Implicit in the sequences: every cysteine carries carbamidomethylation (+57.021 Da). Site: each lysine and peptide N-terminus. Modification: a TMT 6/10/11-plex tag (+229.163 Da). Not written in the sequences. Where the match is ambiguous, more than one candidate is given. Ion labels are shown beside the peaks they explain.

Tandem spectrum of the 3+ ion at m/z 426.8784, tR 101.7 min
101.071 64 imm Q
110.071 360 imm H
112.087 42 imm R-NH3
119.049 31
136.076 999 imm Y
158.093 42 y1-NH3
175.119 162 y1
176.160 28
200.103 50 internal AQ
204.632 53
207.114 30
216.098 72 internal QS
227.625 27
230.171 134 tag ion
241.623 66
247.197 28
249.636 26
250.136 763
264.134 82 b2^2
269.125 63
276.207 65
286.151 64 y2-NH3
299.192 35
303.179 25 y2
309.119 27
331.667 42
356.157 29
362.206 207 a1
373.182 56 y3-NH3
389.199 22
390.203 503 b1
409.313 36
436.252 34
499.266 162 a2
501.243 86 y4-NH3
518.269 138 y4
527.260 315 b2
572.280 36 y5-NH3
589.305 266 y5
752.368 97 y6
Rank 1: CHYAQSQR (confidence 99%)
Modified residues: only the fixed ones
Mass error: -0.3 ppm
Explained intensity: 74%
Backbone bonds with an ion: 6 of 7
Measured neutral mass: 1277.613 Da
Order not fixed by the main ion series: Q5-S6

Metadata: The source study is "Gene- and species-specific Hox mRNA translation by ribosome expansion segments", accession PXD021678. Taxon: Mus musculus. Experimental condition: strain: C3H/10T1/2; material: cell lysate; extract: 4xS1m aptamer RNA pulldown, RNase A eluate. The peptides result from digestion with trypsin. The peptide ions were fragmented by HCD; the mass spectrometer was LTQ Orbitrap Elite.